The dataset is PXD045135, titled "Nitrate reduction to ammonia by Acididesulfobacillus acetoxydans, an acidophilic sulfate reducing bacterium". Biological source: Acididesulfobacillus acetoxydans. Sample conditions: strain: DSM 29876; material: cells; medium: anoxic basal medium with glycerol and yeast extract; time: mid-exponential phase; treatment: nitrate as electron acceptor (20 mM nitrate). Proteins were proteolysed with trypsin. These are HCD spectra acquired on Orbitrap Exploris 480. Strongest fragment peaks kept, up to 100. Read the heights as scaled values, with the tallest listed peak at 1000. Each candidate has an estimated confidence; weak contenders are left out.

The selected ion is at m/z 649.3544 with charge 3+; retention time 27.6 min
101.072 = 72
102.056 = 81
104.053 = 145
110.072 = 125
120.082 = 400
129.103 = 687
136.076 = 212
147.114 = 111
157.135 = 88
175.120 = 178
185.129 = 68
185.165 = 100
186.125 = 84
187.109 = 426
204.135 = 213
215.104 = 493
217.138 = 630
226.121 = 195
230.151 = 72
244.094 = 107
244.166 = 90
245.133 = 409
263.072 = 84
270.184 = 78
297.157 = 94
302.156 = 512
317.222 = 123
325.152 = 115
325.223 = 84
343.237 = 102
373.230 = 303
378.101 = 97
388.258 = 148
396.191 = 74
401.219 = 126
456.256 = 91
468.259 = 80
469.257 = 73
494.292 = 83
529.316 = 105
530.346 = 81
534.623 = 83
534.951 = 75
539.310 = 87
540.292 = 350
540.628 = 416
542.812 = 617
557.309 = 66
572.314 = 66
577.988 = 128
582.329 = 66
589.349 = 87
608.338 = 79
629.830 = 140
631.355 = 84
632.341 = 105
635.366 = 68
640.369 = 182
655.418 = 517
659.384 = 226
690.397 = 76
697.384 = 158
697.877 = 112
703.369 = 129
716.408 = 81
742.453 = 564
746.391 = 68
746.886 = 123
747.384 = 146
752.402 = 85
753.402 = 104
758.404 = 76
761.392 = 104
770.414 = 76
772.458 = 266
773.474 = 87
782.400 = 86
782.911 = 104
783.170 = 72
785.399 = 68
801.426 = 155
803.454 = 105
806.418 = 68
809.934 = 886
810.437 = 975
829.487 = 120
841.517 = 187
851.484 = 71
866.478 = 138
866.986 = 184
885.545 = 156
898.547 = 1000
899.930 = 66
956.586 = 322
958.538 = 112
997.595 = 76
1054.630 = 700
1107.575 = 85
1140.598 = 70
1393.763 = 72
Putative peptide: DVLPQSAKDYLGRLENK (99%)
Mods: none
Error: +7.4 ppm
Matched intensity: 33%
Cleavages seen: 9 of 16
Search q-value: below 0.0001
Protein: 2,3-bisphosphoglycerate-independent phosphoglycerate mutase (gpmI, A0A8S0X310)
Protein positions: 167-183
Organism: Acididesulfobacillus acetoxydans
Neutral mass: 1945.041 Da
Fragment annotation: imm(Q) = 101.072 | imm(E) = 102.056 | y(1)-H2O = 129.103 | imm(Y) = 136.076 | y(1) = 147.114 | a(2) = 187.109 | b(2) = 215.104 | y(14)^3 = 540.292 | y(14)^3+i = 540.628 | y(15)^3 = 577.988 | y(5) = 659.384 | y(12)^2 = 697.384 | y(6) = 716.408 | y(13)-H2O^2 = 752.402 | y(13)^2 = 761.392 | b(14)-NH3^2 = 770.414 | y(14)-NH3^2 = 801.426 | y(14)^2 = 809.934 | y(14)^2+i = 810.437 | y(7) = 829.487 | y(15)^2 = 866.478 | y(15)^2+i = 866.986 | y(9) = 1107.575 | y(12) = 1393.763
Probable co-eluting peptide: MLGVGVSPGIAIGK, charge 2, m/z 649.88; its peaks: y(2) = 204.135 | b(2) = 245.133 | b(3) = 302.156 | y(3) = 317.222 | y(4) = 388.258 | y(7) = 655.418 | y(8) = 742.453 | y(9) = 841.517 | y(12) = 1054.630